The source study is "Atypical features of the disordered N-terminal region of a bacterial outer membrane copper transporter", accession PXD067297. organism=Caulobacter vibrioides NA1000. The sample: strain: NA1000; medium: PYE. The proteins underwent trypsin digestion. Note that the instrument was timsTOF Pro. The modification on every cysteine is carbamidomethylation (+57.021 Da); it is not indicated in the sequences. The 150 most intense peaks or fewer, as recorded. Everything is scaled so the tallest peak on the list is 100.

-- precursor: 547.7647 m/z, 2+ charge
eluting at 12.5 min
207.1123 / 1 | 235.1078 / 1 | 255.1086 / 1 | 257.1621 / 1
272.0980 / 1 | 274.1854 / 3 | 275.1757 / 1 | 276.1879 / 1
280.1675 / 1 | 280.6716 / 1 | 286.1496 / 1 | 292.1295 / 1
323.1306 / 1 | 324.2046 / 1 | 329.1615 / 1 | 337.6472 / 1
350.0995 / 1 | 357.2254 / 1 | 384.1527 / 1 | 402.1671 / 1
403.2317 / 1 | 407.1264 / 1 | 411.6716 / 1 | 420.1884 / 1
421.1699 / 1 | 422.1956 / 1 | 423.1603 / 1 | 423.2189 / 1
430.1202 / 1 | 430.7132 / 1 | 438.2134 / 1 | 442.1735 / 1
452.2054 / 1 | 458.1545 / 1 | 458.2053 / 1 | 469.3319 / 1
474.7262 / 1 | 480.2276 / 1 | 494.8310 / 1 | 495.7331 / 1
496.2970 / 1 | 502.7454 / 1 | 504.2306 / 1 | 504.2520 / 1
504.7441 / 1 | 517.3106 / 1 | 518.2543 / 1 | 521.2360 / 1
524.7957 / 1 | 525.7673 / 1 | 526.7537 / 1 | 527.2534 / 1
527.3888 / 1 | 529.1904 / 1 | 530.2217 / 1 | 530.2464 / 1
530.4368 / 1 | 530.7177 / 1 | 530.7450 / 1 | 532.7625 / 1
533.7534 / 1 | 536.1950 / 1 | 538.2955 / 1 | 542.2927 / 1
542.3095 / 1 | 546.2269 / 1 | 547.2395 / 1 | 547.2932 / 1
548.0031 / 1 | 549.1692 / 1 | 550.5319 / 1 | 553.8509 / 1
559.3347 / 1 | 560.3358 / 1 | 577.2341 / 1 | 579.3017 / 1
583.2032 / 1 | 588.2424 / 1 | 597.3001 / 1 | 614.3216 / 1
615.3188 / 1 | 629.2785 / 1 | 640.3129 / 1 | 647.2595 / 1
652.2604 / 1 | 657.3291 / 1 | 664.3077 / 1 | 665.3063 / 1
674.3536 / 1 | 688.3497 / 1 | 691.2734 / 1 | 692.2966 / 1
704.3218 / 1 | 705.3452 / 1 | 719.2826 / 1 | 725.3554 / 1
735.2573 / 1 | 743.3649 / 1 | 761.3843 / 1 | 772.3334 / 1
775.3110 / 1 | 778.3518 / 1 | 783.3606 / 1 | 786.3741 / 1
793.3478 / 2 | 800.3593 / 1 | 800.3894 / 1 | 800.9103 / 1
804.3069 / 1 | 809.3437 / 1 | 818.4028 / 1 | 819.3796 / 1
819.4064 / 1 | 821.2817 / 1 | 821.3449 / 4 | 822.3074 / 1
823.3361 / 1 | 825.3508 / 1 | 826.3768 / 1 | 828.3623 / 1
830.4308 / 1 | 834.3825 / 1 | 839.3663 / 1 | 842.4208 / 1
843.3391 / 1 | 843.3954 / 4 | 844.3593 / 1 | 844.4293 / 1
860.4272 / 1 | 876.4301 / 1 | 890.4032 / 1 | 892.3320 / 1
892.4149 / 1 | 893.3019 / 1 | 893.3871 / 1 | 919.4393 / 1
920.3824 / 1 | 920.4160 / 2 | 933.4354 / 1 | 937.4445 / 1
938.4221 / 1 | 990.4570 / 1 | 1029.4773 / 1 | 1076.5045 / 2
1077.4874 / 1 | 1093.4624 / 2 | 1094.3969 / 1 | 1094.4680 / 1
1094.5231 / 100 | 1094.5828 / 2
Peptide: SFGEDREVR
Probability correct: 90%
Molecular formula: C45H71N15O17; Error: -0.4 ppm; Matched intensity: 82%; Bond coverage: 8 of 8; Observed mass: 1093.515 Da
Annotation: y2 = 274.1854, y3 = 403.2317, y4 = 559.3347, y4++ = 280.1675, y5 = 674.3536, y7++ = 430.7132, y8++ = 504.2520, b2 = 235.1078, b3 = 292.1295, b4 = 421.1699, b5 = 536.1950, b6 = 692.2966, b7 = 821.3449, b8 = 920.4160, y2-NH3 = 257.1621, y5-NH3 = 657.3291, y6-NH3 = 786.3741, y7-NH3 = 843.3954, y7-NH3++ = 422.1956, y8-NH3 = 990.4570, y8-NH3++ = 495.7331, b6-H2O++ = 337.6472, b7-NH3 = 804.3069, b7-H2O++ = 402.1671, a2 = 207.1123, a7 = 793.3478, a8 = 892.4149, prec = 1094.5231, y4++ iso1 = 280.6716